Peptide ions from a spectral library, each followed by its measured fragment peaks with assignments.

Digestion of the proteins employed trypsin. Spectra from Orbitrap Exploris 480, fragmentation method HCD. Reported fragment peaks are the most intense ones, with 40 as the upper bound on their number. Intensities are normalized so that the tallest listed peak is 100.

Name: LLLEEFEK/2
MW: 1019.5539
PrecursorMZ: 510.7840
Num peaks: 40
102.055 9 imm(E)
104.053 38
110.071 10
120.081 21 imm(F)
129.102 36 y1-H2O
130.086 7 y1-NH3
136.075 8
144.080 16
147.113 16 y1
157.133 7
175.119 10
183.149 8
185.164 14
186.123 7
199.180 30 a2
201.069 8
201.123 18
219.079 15
227.175 14 b2
233.164 10
247.074 45
260.197 6
285.132 8
384.266 8
384.767 12
393.191 12
417.178 8
437.246 7
492.259 37
605.344 16
662.365 100
663.377 6
681.306 10 y5
736.422 7
741.366 6
775.448 42
776.438 7
794.393 40 y6
890.475 40
907.475 13 y7
P(correct): 99%

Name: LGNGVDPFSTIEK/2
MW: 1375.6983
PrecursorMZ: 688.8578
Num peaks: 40
129.102 9 y1-H2O
132.077 5
147.113 11 y1
169.133 5
171.113 13 b2
172.071 14 int GN
226.082 5
229.092 6 int GNG
243.108 13
258.144 5 y2-H2O
271.140 8 int NGV
276.155 8 y2
283.139 13
285.155 11 b3
297.155 5
311.134 12
328.160 6 int GNGV
342.177 12 b4
356.193 6
396.224 18
411.224 8 y7++
413.251 16
424.219 9 b5-NH3
490.289 6 y4
539.248 5 b6-NH3
556.272 6 b6
577.320 12 y5
679.849 8 precursor-H2O++
680.350 11 precursor-H2O++ iso1
724.387 7 y6
821.440 100 y7
908.402 11
936.466 88 y8
1021.488 10
1035.537 14 y9
1092.557 22 y10
1134.570 8
1206.612 5
1246.587 5 y12-NH3
1263.621 14 y12
P(correct): 99%

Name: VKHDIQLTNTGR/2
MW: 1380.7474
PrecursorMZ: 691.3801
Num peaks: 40
110.071 13 imm(H)
129.102 20
171.076 7
175.119 5 y1
185.165 16
213.160 7
228.170 7 b2
231.124 8
253.093 11 int HD
303.177 9
347.219 5 b3-H2O
365.230 5 b3
480.254 6 b4
523.730 14
529.273 34
532.735 8
548.278 7 y5
568.271 4
569.286 4 y10-NH3++
577.798 100 y10++
589.277 8
593.343 6 b5
629.805 9
633.329 6 y11-NH3++
638.811 69
641.848 17 y11++
644.299 6
659.357 6
661.364 8 y6
682.374 7 precursor-H2O++
682.868 8 precursor-NH3++
731.330 5
748.351 12
789.419 19 y7
894.394 11
902.506 20 y8
1017.531 34 y9
1046.454 8
1064.460 14
1154.591 20 y10
P(correct): 99%

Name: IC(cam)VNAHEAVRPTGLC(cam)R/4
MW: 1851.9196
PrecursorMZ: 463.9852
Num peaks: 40
101.071 17
120.081 35
129.066 13
129.102 36
175.071 9
175.119 18 y1
185.092 10
200.139 21
232.111 19
243.108 10
249.090 21
277.085 12
322.187 12
363.186 9
392.111 10
395.179 11
431.705 100
436.229 29
445.694 9
450.239 13
455.188 14
515.284 10 y9++
527.275 14 y14+++
535.297 28
569.274 9
570.277 14
571.322 19
574.944 11
578.294 15
579.805 16 y10++
580.617 33 y15+++
648.335 13 y11++
650.325 62
683.853 12 y12++
684.352 16 y12++ iso1
725.367 11
727.412 12
740.874 39 y13++
779.367 23
789.352 37
P(correct): 99%